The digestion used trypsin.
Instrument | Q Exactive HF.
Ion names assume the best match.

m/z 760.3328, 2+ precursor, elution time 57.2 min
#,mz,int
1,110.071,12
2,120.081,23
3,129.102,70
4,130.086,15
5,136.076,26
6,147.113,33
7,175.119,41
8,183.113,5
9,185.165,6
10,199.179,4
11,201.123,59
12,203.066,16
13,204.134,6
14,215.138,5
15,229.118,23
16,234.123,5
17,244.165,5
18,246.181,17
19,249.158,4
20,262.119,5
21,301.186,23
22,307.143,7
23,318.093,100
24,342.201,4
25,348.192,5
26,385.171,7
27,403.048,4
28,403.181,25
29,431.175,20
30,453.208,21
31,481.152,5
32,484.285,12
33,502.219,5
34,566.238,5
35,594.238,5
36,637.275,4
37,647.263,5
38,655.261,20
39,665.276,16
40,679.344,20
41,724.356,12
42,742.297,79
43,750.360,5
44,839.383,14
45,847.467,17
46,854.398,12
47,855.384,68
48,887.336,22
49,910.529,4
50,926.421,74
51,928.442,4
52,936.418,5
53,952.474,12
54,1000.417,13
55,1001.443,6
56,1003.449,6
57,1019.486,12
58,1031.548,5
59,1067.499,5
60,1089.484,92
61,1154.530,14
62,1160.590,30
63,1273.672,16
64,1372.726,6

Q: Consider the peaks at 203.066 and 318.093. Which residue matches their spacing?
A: The observed gap, 115.027, agrees with the residue mass of aspartate (D), 115.027.

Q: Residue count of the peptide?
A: It contains 13 residues.

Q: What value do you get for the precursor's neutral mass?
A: Computed: 1518.651 Da. Method: (m/z − 1.00728) × 2.

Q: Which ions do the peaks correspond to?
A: 175.119 (y1 +R), 453.208 (y3 +YD), 655.261 (y5 +SD), 742.297 (y6 +S), 855.384 (y7 +I), 926.421 (y8 +A), 1089.484 (y9 +Y), 203.066 (b2 +SD), 318.093 (b3 +D), 431.175 (b4 +I), 594.238 (b5 +Y), 665.276 (b6 +A), 647.263 (b6-H2O), 403.181 (a4), 183.113 (int. IS-H2O), 201.123 (int. IS), 229.118 (int. DI), 348.192 (int. IYA), 481.152 (int. SDYD), 136.076 (imm. Y)

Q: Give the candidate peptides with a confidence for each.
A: {"SDDIYAISSDYDR": "99%"}

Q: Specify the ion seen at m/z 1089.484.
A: Assignment for m/z 1089.484: y9, i.e. the last 9 residues (YAISSDYDR), charge 1+.